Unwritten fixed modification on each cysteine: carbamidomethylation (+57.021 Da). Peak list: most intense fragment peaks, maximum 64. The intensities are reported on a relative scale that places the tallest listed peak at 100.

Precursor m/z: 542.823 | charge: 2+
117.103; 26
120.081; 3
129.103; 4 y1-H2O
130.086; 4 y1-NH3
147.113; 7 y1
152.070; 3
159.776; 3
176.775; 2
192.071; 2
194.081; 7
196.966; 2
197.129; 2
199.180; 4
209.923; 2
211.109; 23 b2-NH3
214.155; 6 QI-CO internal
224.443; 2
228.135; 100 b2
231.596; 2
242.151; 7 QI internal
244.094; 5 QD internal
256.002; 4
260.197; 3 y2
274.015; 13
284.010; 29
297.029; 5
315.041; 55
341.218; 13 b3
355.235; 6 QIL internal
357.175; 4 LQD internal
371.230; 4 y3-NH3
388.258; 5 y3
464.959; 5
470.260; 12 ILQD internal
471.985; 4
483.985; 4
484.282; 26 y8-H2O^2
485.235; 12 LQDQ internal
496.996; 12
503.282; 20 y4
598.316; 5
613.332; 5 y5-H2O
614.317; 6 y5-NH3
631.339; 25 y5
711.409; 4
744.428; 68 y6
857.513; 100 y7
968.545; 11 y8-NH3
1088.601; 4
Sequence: VQILQDQIK, near certain
Modified residues: none | Formula: C48H85N13O15 | Theoretical neutral mass: 1083.6288 Da | Matched intensity: 70% | From protein: BEN domain-containing protein 7 (BEND7, Q8N7W2) | Position in protein: 376-384 | Taxon: Homo sapiens | Residues whose order the peaks leave open: V1-Q2

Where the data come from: Sample species: Homo sapiens. Frag. method: HCD.